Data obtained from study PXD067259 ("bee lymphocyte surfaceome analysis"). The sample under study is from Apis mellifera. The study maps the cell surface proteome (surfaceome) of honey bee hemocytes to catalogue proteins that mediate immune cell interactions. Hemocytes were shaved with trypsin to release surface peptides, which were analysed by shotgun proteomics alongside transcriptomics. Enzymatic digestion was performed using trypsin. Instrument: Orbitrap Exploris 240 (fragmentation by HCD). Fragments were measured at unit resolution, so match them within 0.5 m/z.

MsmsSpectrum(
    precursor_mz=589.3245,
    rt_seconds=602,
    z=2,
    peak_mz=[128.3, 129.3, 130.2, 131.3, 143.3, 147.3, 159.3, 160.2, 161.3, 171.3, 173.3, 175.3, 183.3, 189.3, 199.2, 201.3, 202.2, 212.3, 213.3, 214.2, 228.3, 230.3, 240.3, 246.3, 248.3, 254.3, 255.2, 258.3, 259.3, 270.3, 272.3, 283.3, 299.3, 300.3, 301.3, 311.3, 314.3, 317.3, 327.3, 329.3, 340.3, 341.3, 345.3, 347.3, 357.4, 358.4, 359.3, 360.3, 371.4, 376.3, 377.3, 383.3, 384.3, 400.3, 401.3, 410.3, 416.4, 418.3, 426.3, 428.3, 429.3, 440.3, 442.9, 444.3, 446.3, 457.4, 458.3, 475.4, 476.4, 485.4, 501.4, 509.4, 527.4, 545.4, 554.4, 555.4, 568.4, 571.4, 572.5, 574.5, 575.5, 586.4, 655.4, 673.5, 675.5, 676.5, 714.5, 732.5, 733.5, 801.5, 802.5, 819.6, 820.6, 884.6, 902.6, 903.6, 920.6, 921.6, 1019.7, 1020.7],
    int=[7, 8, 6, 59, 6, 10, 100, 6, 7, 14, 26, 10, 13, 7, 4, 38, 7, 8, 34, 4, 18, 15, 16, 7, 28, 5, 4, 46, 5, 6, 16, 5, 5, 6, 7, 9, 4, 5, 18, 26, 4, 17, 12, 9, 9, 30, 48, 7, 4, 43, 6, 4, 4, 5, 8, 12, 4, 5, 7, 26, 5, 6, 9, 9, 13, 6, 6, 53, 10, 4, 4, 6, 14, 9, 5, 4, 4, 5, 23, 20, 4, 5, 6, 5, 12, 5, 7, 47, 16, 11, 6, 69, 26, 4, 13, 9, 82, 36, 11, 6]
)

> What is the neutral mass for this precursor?
First m/z − 1.00728, then × 2: 1176.634 Da.

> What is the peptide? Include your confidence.
SAVTSGTVVQTK
Assignment confidence: 99%
Not ruled out: nothing close

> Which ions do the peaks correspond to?
131.3  a2
147.3  y1
159.3  b2
230.3  a3 or y2-H2O
240.3  b3-H2O
248.3  y2
258.3  b3
341.3  b4-H2O
359.3  b4
360.3  b4 M+1
376.3  y3
377.3  y3 M+1
410.3  y8(2+)
418.3  a5
428.3  b5-H2O
446.3  b5
457.4  y4-H2O
475.4  y4
476.4  y4 M+1
485.4  b6-H2O
574.5  y5
575.5  y5 M+1
586.4  b7-H2O
675.5  y6
676.5  y6 M+1
714.5  y7-H2O
732.5  y7
733.5  y7 M+1
801.5  y8-H2O
819.6  y8
820.6  y8 M+1
902.6  y9-H2O or a10
920.6  y9
921.6  y9 M+1
1019.7  y10
1020.7  y10 M+1

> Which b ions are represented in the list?
b2, b3, b4 and b5.

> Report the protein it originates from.
Histone H1 (725238, A0A7M7GF69), residues 89 to 100.

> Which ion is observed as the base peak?
m/z 159.3 = b2; the first 2 residues (SA), charge 1+.

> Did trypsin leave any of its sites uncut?
Zero.